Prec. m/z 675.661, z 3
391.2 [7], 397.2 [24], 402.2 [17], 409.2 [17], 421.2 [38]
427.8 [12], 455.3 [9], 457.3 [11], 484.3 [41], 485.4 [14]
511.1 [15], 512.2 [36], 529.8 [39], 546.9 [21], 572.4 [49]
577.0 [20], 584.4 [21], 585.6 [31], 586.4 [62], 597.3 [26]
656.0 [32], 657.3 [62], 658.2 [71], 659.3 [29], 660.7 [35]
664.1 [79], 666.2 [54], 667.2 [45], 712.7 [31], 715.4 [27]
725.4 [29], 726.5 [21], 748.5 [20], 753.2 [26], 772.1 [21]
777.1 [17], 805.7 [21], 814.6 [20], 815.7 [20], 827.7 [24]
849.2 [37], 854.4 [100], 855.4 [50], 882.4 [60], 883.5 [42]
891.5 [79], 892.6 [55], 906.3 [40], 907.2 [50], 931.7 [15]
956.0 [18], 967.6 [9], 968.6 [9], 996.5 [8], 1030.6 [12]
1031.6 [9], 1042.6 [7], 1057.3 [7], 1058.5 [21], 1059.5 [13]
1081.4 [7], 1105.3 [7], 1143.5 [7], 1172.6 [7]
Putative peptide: ELT[+27.9949]TEIDNNIEQISSYK
Confidence in the match: tentative, 45%
Other possibilities: ELTT[+27.9949]EIDNNIEQISSYK [doubtful, 25%]; [+27.9949]-ELTTEIDNNIEQISSYK [doubtful, 15%]
Taxon: Homo sapiens
Annotated peaks (best match):
| m/z | ion |
|---|---|
| 397.2 | y3 |
| 484.3 | y4 |
| 597.3 | y5 |
| 725.4 | y6 |
| 854.4 | y7 |
| 427.8 | y7^2 |
| 967.6 | y8 |
| 1081.4 | y9 |
| 656.0 | y11^2 |
| 712.7 | y12^2 |
| 777.1 | y13^2 |
| 827.7 | y14^2 |
| 715.4 | b6 |
| 1058.5 | b9 |
| 529.8 | b9^2 |
| 586.4 | b10^2 |
| 455.3 | b4-18 |
| 1143.5 | a10 |
| 485.4 | y4 13C |
| 855.4 | y7 13C |
| 1059.5 | b9 13C |

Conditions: Sample organism: Arabidopsis thaliana. Proteolysis: trypsin. Instrument used: LTQ Orbitrap Velos. Fragment tolerance: 0.5 m/z.